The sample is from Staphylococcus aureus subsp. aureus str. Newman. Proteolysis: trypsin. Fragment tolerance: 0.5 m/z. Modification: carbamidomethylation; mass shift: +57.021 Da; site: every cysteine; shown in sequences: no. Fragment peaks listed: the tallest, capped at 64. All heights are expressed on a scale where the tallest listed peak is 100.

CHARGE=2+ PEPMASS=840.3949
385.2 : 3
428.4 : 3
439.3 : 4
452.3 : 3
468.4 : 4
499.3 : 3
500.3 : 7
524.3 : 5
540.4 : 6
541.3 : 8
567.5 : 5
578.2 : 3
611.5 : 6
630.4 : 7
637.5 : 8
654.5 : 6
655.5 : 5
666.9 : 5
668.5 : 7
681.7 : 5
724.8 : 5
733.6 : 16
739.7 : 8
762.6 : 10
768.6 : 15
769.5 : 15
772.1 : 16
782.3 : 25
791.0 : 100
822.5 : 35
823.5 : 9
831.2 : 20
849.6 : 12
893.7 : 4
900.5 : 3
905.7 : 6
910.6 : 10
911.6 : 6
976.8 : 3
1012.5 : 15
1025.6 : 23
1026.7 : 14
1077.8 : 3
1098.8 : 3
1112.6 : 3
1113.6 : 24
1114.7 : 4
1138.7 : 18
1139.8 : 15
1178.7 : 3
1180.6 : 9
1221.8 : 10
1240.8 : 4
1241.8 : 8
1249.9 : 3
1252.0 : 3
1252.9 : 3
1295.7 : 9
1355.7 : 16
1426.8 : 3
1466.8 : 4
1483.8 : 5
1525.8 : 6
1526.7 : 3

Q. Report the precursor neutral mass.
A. 1678.775 Da, the result of (m/z minus 1.00728) times 2.

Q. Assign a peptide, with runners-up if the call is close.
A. VPQNQTYSFDDMVK[Label:13C(6)15N(2)]
Probability: 99%

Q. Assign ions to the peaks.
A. y13++ 791.0, y9 1113.6, y11 1355.7, y12-H2O++ 733.6, y8 1012.5, y7 849.6, y6 762.6, b11 1295.7, b10 1180.6, y10 1241.8, y4 500.3, b6 668.5, b13 1525.8, y12 1483.8, b5 567.5, y9 13C 1114.7, b4 439.3, y12-NH3 1466.8, b12 1426.8, b13 13C 1526.7, b8-H2O 900.5, y3 385.2

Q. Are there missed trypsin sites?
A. No, none.

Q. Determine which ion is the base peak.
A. The signal at m/z 791.0 corresponds to y13++, namely the last 13 residues (PQNQTYSFDDMVK), charge 2+.

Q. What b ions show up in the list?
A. b4, b5, b6, b10, b11, b12 and b13.